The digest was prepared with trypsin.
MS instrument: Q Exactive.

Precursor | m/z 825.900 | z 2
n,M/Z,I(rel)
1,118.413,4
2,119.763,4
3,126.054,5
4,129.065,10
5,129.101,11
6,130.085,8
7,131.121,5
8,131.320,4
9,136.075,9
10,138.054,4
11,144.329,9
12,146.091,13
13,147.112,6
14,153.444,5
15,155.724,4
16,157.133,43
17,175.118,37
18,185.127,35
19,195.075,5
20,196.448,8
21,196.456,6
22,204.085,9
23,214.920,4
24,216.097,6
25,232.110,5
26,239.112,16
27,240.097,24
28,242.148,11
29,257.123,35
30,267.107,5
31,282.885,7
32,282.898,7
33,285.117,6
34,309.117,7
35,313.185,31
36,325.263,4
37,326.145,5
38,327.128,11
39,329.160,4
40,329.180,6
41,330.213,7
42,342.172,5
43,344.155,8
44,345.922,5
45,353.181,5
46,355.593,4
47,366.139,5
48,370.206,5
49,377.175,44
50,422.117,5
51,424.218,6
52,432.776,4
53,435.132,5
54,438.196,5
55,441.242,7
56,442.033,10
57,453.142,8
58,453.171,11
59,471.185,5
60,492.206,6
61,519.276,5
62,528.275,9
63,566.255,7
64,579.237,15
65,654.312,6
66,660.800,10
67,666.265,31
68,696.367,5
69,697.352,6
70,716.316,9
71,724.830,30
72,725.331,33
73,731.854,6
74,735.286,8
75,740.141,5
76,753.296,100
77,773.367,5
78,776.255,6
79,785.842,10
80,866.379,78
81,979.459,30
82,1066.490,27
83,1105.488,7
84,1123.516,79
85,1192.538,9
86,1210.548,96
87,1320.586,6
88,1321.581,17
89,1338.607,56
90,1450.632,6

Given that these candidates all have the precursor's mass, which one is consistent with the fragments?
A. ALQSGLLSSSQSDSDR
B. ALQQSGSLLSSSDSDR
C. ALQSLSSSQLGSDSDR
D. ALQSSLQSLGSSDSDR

Selected: B, ALQQSGSLLSSSDSDR.

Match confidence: 0.99
Interpreted peaks:
m/z 157.133: a2
m/z 175.118: y1
m/z 185.127: b2
m/z 216.097: int(QS)
m/z 242.148: int(LQ)
m/z 257.123: int(QQ)
m/z 313.185: b3
m/z 326.145: int(QQS-H2O)
m/z 344.155: int(QQS)
m/z 370.206: int(LQQ)
m/z 377.175: y3
m/z 424.218: b4-NH3
m/z 441.242: b4
m/z 492.206: y4
m/z 528.275: b5
m/z 579.237: y5
m/z 654.312: b7-H2O
m/z 660.800: y13-H2O^2
m/z 666.265: y6
m/z 724.830: y14-H2O^2
m/z 725.331: y14-H2O^2 13C
m/z 735.286: y7-H2O
m/z 753.296: y7
m/z 866.379: y8
m/z 979.459: y9
m/z 1066.490: y10
m/z 1123.516: y11
m/z 1192.538: y12-H2O
m/z 1210.548: y12
m/z 1320.586: y13-H2O
m/z 1321.581: y13-NH3
m/z 1338.607: y13